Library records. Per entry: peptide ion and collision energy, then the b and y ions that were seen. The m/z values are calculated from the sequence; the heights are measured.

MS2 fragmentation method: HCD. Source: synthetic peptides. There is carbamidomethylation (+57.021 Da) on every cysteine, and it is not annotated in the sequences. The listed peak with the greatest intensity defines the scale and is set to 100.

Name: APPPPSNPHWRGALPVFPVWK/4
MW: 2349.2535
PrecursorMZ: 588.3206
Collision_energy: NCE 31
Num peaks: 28
147.113 8 y1
169.097 32 b2
265.160 2 y4++
266.150 3 b3
333.192 15 y2
338.694 1 y5++
432.261 1 y3
436.755 5 y7++
529.313 14 y4
563.984 1 y14+++
640.341 1 b18+++
661.330 1 b7
663.360 11 y17+++
676.382 7 y5
695.711 69 y18+++
728.062 100 y19+++
735.390 1 b20+++
739.886 3 b14++
758.383 2 b8
760.413 3 y20+++
775.450 2 y6
796.946 1 y13++
845.472 3 y14++
872.503 4 y7
911.481 1 b17++
946.010 2 y16++
994.536 17 y17++
1043.063 6 y18++

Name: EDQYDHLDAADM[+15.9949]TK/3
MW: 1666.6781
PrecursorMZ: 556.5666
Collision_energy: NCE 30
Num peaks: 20
147.113 21 y1
245.077 11 b2
248.160 12 y2
291.134 6 y5++
326.652 2 y6++
373.135 5 b3
395.196 24 y3
509.237 49 y9++
510.223 54 y4
536.199 1 b4
566.751 75 y10++
581.260 53 y5
648.282 100 y11++
652.297 54 y6
712.312 14 y12++
767.324 68 y7
769.825 19 y13++
880.408 39 y8
1017.467 2 y9
1132.494 3 y10

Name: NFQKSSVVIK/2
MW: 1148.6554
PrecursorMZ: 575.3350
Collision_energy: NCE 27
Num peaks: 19
147.113 35 y1
260.197 30 y2
262.119 18 b2
359.265 7 y3
390.177 17 b3
396.206 2 b7++
444.779 28 y8++
445.740 3 b8++
502.282 2 b9++
518.313 30 y9++
545.366 7 y5
605.304 2 b5
632.398 31 y6
692.336 2 b6
760.493 35 y7
791.405 14 b7
888.551 100 y8
890.473 28 b8
1003.557 15 b9

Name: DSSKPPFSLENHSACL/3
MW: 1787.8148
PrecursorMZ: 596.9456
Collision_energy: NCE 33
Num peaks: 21
132.102 100 y1
203.066 23 b2
292.133 40 y2
306.653 19 b6++
418.193 13 b4
515.246 23 b5
587.261 7 y5
612.299 5 b6
670.318 6 b12++
686.322 18 y12++
701.304 7 y6
713.833 9 b13++
749.352 12 b14++
759.367 13 b7
829.367 8 b15++
830.346 14 y7
846.399 12 b8
943.430 4 y8
959.483 3 b9
1030.462 5 y9
1202.569 3 b11